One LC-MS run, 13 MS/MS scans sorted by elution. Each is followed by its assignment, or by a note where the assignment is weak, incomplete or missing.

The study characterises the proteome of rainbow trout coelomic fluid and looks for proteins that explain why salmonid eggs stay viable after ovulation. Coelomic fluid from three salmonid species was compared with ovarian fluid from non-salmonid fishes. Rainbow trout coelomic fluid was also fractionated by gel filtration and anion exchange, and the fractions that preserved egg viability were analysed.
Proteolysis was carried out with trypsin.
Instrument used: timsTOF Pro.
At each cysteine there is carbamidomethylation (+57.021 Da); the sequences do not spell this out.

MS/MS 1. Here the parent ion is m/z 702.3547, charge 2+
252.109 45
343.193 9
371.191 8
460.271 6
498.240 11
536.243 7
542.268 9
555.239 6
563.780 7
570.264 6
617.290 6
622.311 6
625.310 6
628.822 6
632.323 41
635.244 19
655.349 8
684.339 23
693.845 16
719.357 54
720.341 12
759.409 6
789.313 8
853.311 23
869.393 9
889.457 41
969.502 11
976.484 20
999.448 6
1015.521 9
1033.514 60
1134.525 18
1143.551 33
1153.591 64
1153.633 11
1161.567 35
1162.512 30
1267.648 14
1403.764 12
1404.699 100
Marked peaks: [(1033.514, "y11"), (719.357, "y7"), (632.323, "y6"), (889.457, "y9"), (1161.567, "y12"), (1143.551, "y12-H2O"), (976.484, "y10"), (693.845, "p-NH3++"), (343.193, "a3"), (371.191, "b3"), (555.239, "b6-NH3"), (460.271, "y4"), (628.822, "y13-H2O++")]
Best match: ELQGSGLSGDALEK, probability 99%
Mods: none
Share of listed intensity explained: 41%

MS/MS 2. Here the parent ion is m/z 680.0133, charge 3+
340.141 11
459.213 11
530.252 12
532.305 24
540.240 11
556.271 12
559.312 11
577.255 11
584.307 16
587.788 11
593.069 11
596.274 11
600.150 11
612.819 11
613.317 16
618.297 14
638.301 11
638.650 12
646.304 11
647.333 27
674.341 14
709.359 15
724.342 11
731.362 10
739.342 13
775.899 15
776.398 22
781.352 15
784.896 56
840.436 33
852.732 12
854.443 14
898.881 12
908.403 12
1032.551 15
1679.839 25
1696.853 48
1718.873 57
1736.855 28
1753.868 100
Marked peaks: [(1753.868, "y19"), (784.896, "y17++"), (1696.853, "y18"), (1736.855, "y19-NH3"), (647.333, "y6"), (1679.839, "y18-NH3"), (532.305, "y5"), (776.398, "y17-NH3++"), (584.307, "y12++"), (613.317, "y13++ isotope"), (775.899, "y17-H2O++"), (674.341, "p-NH3+++"), (618.297, "b15++"), (638.301, "b16-NH3++"), (596.274, "b8-H2O"), (612.819, "y13++")]
Best match: GGGIGQGSSIGHGIGGVDQGSIK, probability 90%
Mods: none
Share of listed intensity explained: 55%

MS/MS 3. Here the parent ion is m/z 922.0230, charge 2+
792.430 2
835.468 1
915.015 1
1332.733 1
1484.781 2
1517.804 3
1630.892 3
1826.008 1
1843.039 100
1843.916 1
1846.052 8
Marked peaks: [(1843.039, "p"), (1630.892, "y14"), (1517.804, "y13"), (1484.781, "b13"), (792.430, "b14++"), (1332.733, "y11")]
Best match: IVIGQSYENRPLNVLK, probability 90%
Mods: none
Share of listed intensity explained: 90%

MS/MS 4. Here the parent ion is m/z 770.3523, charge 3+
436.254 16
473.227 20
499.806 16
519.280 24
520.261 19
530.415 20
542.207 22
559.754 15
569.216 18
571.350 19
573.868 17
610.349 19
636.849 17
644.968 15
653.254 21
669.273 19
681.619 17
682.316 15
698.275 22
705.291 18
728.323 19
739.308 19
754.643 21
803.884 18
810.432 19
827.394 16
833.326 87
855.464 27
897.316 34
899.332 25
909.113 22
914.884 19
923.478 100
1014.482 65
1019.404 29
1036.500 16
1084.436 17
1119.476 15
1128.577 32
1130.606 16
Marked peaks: [(833.326, "y7-CH4SO"), (1014.482, "b9"), (897.316, "y7"), (1019.404, "y8-CH4SO"), (542.207, "y8++"), (653.254, "y5")]
Best match: SLAKPVEECLVWEDDESM(+15.99)R, probability 60%

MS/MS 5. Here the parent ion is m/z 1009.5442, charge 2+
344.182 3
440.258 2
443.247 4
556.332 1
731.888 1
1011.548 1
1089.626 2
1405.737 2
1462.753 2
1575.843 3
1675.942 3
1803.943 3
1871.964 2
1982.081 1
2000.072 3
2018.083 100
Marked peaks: [(2018.083, "p"), (443.247, "b4"), (1803.943, "y17"), (1575.843, "y15"), (344.182, "b3"), (1462.753, "y14"), (1871.964, "b18"), (1405.737, "y13"), (440.258, "y4"), (556.332, "b5"), (731.888, "y14++")]
Best match: TIEVIGSTELHDAVIHGVK, probability 90%
Mods: none
Share of listed intensity explained: 92%

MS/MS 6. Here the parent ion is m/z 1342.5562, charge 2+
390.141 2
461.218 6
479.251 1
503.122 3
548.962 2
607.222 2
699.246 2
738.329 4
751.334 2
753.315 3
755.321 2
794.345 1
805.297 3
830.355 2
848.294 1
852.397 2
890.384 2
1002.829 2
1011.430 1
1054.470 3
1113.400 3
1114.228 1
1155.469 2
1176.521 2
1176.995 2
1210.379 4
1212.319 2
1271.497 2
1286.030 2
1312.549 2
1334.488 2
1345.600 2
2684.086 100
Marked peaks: [(2684.086, "p"), (461.218, "y4"), (753.315, "y6"), (390.141, "b4"), (852.397, "y7"), (794.345, "b8")]
Best match: CTAGYALGTDEM(+15.99)SCVAEVEYPCGK, probability 60%

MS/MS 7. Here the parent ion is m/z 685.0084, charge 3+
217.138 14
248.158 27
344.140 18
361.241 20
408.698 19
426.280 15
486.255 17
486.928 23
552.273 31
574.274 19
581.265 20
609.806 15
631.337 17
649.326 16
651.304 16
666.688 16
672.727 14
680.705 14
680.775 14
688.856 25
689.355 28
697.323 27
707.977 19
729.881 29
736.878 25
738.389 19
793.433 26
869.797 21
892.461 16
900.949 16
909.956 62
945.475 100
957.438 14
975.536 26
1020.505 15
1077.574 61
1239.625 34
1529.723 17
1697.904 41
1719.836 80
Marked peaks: [(945.475, "y17++"), (1719.836, "y15"), (909.956, "y16++"), (1239.625, "y11"), (729.881, "y13-NH3++"), (689.355, "y12++ isotope"), (248.158, "y2"), (975.536, "y9"), (688.856, "y12++"), (581.265, "b10-H2O++"), (361.241, "y3"), (738.389, "y13++"), (900.949, "y16-H2O++")]
Best match: YAVDEVHYTTDIADVLTK, probability 99%
Mods: none
Share of listed intensity explained: 47%

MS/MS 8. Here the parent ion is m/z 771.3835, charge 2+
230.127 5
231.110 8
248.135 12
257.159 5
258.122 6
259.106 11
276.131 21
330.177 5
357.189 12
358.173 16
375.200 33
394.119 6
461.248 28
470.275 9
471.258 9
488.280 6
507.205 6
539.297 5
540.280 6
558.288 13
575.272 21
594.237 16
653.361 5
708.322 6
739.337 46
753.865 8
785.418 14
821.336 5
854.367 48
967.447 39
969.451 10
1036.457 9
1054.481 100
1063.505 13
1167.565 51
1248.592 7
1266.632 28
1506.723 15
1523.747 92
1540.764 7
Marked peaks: [(1054.481, "y8"), (1167.565, "y9"), (854.367, "y6"), (739.337, "y5"), (967.447, "y7"), (375.200, "b3"), (1266.632, "y10"), (461.248, "y3"), (575.272, "y9-H2O++"), (276.131, "b2"), (358.173, "b3-NH3"), (785.418, "b7-H2O"), (1063.505, "b9-H2O"), (558.288, "b5-NH3"), (248.135, "a2"), (357.189, "b3-H2O"), (259.106, "b2-NH3"), (471.258, "b4-NH3"), (470.275, "b4-H2O"), (1036.457, "y8-H2O"), (394.119, "internal DYD"), (258.122, "b2-H2O"), (507.205, "internal LDYD"), (488.280, "b4"), (257.159, "y2-H2O")]
Best match: QFVLSLDYDWQK, probability 99%
Mods: none
Share of listed intensity explained: 74%

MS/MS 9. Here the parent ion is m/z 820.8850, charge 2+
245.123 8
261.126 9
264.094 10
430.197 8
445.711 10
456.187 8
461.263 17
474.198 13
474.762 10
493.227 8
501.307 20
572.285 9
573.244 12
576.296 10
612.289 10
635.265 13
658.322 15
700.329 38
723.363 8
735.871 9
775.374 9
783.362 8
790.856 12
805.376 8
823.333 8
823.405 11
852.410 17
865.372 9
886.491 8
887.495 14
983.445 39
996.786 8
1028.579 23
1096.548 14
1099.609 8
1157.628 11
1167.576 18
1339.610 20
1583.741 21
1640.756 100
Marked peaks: [(1640.756, "p"), (983.445, "y9"), (1583.741, "y15"), (1339.610, "y13"), (1167.576, "y11"), (461.263, "y5"), (852.410, "y8"), (658.322, "b7"), (1096.548, "y10"), (474.198, "b5"), (576.296, "y6"), (723.363, "y7"), (456.187, "b5-H2O"), (783.362, "y15-H2O++")]
Best match: GPFGDALMEFDGTVGK, probability 99%
Mods: none
Share of listed intensity explained: 50%

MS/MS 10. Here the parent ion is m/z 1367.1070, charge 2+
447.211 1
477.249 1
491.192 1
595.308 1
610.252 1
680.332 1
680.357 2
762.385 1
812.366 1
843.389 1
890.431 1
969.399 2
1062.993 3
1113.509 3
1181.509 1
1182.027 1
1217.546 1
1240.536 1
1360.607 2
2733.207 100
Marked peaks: [(2733.207, "p"), (969.399, "b8"), (491.192, "b4-H2O"), (610.252, "b5"), (680.332, "y6"), (1217.546, "y10"), (843.389, "y7")]
Best match: VDYMTPDFPSLSYPNYYSLM(+15.99)TGR, probability 60%

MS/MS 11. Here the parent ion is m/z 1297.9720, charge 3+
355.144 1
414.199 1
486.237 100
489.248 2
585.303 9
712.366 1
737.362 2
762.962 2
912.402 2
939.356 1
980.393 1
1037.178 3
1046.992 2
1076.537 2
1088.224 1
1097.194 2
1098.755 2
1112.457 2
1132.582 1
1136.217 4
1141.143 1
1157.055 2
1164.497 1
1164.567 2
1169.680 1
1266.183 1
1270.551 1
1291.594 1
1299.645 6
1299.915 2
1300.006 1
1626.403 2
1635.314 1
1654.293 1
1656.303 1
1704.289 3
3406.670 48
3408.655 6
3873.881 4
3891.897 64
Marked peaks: [(486.237, "y4"), (3891.897, "p"), (3406.670, "b30"), (585.303, "y5"), (1076.537, "b19++"), (1654.293, "b29++"), (355.144, "internal PPC"), (712.366, "b7"), (414.199, "internal AVQD"), (1164.497, "y19-NH3++")]
Best match: QGLAVQDLKPAVVEVYDYYKPSDSFETTYVPPCL, probability 60%

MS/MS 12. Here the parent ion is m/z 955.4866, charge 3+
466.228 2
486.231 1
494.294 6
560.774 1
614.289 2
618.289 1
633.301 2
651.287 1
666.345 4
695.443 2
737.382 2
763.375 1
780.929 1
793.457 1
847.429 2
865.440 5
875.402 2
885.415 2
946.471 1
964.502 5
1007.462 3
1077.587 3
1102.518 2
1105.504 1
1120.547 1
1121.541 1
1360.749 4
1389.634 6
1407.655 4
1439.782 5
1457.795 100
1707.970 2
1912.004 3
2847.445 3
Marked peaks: [(1457.795, "y14"), (1389.634, "b13-H2O"), (494.294, "internal PPSVL"), (964.502, "y9"), (865.440, "y8"), (1439.782, "y14-H2O"), (1407.655, "b13"), (1360.749, "y13"), (666.345, "y6"), (1077.587, "y10"), (1007.462, "b9"), (737.382, "y7"), (875.402, "b8-H2O"), (847.429, "y8-H2O"), (466.228, "y4"), (614.289, "b6-H2O"), (1102.518, "b10-H2O"), (1121.541, "b10 isotope"), (486.231, "b5-H2O"), (1120.547, "b10")]
Best match: EGVAFQNFNLEGTPPSVLVQATVDGFK, probability 90%
Mods: none
Share of listed intensity explained: 88%

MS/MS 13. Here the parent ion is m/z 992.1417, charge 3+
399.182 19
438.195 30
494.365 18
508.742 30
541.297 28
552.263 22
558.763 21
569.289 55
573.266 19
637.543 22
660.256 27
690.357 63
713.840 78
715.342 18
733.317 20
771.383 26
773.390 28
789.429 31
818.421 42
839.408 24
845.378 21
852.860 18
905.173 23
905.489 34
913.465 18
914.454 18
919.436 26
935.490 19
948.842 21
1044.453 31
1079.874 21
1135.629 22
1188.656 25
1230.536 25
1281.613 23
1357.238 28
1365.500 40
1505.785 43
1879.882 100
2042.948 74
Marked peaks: [(1879.882, "y18"), (713.840, "y13++"), (2042.948, "y19"), (569.289, "b6"), (1044.453, "y9"), (438.195, "b5-H2O"), (541.297, "a6"), (1230.536, "y11"), (552.263, "b6-NH3"), (399.182, "b4"), (715.342, "b7-NH3"), (914.454, "b9-H2O")]
Best match: (-17.03)-QTVSGIYSIYPAGDIPVSVYCEMISGGK, probability 90%
Mods: cyclisation to pyroglutamate on the N-terminus
Share of listed intensity explained: 40%